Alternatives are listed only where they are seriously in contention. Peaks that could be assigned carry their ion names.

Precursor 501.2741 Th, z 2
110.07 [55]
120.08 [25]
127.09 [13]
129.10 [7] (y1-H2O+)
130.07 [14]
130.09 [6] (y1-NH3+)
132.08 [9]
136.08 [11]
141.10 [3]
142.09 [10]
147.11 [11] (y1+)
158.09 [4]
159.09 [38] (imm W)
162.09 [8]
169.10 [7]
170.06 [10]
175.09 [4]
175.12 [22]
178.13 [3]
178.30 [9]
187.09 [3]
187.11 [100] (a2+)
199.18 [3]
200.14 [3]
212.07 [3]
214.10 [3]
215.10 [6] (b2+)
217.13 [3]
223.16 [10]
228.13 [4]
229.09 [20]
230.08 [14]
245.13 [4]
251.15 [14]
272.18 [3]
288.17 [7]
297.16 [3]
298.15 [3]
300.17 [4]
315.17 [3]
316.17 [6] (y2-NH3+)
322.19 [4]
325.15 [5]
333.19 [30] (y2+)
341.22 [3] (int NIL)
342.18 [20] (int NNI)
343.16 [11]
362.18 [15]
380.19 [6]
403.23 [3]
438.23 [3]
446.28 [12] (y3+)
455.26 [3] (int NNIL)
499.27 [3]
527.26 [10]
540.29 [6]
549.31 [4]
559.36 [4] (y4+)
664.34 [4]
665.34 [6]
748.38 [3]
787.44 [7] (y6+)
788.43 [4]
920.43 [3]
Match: DVNNILWK
Match confidence: 0.99
Not ruled out: none
Formula: C46H72N12O13
Monoisotopic mass: 1000.5342 Da
Precursor error: -0.5 ppm
Matched intensity: 39%
Bond coverage: 5 of 7
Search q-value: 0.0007

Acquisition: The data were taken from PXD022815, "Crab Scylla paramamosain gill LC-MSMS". Biological source: Scylla paramamosain. Proteolytic enzyme: trypsin. Data were collected with HCD fragmentation on Orbitrap Fusion Lumos.